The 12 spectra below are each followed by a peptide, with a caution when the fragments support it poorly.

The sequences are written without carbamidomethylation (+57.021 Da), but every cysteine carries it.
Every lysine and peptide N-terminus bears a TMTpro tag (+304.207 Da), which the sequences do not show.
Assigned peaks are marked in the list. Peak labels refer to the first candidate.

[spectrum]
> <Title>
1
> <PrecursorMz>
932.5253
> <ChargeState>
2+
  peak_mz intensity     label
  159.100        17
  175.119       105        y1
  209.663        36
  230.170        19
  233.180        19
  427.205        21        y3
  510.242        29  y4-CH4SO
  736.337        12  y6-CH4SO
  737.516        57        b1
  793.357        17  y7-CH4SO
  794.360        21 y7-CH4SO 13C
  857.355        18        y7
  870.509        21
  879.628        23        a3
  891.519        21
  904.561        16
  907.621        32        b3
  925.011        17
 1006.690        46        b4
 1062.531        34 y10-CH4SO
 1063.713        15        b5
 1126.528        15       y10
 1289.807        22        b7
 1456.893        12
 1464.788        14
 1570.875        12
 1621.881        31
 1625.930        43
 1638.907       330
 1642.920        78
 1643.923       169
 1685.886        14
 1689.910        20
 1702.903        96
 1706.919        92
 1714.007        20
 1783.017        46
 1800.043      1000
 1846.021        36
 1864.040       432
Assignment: KGIVGPEM[+15.9949]HDR selected as M+1 (prob. 0.90)
Share of listed intensity explained: 15%; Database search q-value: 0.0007; Taxon: Python bivittatus

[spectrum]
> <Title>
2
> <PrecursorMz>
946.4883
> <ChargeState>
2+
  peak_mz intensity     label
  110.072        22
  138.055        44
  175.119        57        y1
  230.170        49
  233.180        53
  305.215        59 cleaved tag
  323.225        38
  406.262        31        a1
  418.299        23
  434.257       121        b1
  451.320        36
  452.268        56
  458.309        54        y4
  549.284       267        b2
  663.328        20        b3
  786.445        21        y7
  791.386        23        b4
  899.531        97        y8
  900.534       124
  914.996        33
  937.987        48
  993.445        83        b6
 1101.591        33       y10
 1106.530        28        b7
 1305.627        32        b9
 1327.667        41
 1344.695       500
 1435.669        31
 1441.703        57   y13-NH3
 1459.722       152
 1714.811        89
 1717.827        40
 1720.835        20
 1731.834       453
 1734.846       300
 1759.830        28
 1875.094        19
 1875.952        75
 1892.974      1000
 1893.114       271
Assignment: EN[+0.9840]NQSDLQAELLGR (prob. 0.98)
Share of listed intensity explained: 22%; Taxon: Python bivittatus

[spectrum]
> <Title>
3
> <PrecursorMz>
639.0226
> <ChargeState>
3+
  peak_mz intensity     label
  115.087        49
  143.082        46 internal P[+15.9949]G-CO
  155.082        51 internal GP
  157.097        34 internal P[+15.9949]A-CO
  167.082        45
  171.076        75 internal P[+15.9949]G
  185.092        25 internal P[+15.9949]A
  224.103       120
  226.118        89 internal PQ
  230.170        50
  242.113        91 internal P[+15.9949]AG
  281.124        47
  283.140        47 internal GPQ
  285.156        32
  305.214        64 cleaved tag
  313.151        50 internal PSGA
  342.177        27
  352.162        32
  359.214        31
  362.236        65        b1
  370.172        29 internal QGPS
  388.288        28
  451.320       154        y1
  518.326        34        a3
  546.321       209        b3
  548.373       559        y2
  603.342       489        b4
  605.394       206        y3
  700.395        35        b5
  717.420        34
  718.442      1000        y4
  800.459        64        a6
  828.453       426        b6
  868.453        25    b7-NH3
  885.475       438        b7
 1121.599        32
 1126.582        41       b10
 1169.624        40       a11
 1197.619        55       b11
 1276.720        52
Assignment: GP[+15.9949]AGPQGPSGAP[+15.9949]GPK (prob. 0.75) / another sequence or form (prob. 0.25)

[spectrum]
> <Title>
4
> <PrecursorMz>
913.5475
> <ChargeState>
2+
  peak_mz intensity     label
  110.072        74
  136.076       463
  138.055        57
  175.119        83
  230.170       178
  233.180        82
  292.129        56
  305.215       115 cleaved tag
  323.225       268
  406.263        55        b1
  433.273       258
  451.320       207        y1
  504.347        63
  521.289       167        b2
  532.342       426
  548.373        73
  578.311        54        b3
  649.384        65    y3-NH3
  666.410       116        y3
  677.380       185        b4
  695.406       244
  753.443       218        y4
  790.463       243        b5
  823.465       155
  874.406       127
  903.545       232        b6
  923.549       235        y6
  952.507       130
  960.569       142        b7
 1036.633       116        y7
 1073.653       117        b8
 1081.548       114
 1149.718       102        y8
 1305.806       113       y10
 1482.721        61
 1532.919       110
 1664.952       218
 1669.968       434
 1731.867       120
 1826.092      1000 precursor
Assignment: TN[+0.9840]GVLLGISSQK (prob. 0.99)
Share of listed intensity explained: 48%; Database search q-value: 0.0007; Taxon: Python bivittatus

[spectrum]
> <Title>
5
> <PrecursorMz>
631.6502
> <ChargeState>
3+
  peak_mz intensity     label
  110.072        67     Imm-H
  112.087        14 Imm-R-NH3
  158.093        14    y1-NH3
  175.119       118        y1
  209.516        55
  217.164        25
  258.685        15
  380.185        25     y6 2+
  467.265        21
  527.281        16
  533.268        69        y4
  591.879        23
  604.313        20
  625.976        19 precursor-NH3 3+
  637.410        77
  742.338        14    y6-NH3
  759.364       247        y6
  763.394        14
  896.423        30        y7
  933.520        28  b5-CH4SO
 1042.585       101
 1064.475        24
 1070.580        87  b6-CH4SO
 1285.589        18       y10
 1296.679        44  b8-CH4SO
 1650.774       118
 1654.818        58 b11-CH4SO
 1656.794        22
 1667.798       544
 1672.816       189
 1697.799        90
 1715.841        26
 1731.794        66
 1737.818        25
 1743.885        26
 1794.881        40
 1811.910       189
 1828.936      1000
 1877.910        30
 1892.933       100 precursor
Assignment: RM[+15.9949]FQNHPETQER (prob. 0.85) / another sequence or form (prob. 0.15)
Share of listed intensity explained: 26%; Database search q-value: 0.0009; Taxon: Python bivittatus

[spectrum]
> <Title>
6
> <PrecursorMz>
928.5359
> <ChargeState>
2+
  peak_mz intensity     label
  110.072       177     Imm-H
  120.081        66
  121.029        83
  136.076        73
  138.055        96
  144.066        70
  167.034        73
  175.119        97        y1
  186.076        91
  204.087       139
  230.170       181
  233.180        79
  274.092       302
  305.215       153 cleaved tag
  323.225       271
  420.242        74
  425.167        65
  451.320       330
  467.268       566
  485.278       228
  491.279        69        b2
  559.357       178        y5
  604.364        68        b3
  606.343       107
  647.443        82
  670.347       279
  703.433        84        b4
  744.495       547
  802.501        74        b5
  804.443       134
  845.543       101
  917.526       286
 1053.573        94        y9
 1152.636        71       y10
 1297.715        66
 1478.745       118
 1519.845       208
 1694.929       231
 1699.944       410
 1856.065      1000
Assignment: GELVVHELDLASLR selected as M+1 (prob. 0.90)
Share of listed intensity explained: 14%; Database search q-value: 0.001; Taxon: Python bivittatus

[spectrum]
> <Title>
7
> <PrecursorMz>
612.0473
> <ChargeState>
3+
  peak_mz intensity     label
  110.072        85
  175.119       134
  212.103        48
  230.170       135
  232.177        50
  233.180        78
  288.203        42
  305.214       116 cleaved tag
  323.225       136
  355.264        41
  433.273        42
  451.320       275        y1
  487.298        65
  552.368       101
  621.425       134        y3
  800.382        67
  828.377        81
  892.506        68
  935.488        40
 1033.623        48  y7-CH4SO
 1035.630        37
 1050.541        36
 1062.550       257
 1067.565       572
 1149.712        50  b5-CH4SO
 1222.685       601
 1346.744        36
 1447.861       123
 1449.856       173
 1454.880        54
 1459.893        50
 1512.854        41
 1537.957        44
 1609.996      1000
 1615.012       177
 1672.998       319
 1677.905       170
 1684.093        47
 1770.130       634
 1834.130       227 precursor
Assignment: KM[+15.9949]ESIGLK (prob. 0.30) / another sequence or form (prob. 0.70)

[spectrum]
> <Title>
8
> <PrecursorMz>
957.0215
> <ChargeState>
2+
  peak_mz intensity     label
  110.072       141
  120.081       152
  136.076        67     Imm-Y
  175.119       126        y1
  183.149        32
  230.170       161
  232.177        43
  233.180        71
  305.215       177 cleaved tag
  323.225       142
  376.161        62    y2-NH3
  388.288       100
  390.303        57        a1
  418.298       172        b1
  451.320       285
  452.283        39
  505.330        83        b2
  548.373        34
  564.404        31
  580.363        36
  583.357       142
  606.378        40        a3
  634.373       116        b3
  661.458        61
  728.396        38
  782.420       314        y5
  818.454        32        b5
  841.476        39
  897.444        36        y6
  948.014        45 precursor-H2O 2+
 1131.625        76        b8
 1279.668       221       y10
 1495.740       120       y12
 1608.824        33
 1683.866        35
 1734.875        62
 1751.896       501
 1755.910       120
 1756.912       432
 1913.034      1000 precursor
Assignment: LSEPSVVDLLYW[+31.9898]R (prob. 0.90)
Share of listed intensity explained: 50%; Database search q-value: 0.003; Taxon: Python bivittatus

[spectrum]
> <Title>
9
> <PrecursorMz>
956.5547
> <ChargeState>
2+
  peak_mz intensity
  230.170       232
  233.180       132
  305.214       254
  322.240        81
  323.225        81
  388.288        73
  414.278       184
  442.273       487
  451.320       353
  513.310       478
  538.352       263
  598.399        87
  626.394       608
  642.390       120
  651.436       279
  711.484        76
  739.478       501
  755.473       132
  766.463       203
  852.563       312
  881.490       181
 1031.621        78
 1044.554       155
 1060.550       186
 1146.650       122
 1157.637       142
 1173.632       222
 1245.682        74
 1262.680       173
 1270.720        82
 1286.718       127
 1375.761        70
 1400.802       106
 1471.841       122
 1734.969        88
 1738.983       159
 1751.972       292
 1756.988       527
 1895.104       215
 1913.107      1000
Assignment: unassigned

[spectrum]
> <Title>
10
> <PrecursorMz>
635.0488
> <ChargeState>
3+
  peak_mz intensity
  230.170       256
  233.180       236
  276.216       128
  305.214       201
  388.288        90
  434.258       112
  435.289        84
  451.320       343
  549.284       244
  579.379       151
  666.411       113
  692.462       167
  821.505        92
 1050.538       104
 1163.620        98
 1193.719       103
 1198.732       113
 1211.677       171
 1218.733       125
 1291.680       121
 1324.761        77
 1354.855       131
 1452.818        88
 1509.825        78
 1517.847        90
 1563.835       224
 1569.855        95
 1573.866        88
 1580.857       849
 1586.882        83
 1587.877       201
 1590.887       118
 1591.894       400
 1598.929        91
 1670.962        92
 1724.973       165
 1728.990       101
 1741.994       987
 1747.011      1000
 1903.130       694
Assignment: no reliable match

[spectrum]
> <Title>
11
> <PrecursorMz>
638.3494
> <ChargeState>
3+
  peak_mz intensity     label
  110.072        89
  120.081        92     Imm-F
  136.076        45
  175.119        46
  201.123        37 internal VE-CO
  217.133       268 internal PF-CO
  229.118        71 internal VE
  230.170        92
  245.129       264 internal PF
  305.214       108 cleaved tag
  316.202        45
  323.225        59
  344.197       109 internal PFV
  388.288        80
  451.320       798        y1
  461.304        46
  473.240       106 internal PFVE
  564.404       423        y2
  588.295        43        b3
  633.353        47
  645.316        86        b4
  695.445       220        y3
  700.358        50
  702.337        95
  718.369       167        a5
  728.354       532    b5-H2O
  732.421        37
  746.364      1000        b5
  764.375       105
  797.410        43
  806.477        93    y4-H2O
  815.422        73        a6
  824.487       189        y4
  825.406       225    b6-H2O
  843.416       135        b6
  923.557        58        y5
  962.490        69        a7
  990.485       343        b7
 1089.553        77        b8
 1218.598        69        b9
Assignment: ADD[-18.0106]GTPFVEMIK (prob. 0.45) / AD[-18.0106]DGTPFVEMIK (prob. 0.45)
Taxon: Python bivittatus

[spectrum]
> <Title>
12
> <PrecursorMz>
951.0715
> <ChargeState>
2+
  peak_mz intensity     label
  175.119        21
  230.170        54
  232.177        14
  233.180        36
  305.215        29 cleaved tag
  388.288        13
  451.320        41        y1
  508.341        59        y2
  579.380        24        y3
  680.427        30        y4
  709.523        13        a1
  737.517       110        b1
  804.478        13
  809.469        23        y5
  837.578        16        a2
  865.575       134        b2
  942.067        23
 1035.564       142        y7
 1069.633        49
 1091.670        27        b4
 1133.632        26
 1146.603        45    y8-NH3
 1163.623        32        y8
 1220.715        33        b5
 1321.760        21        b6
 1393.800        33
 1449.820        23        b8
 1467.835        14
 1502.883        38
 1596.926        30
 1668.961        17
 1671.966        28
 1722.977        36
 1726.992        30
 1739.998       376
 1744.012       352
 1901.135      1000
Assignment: KQPEETAGK selected as M+1 (prob. 0.99)
Share of listed intensity explained: 27%; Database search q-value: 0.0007; Taxon: Python bivittatus

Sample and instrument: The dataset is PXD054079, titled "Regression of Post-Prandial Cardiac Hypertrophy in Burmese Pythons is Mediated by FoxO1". The sample analysed here came from Python bivittatus. The sample was digested using trypsin. Tandem mass spectra were obtained on Q Exactive HF-X. The peak lists were processed by MaxQuant, which moves fragments of known charge to their 1+ m/z.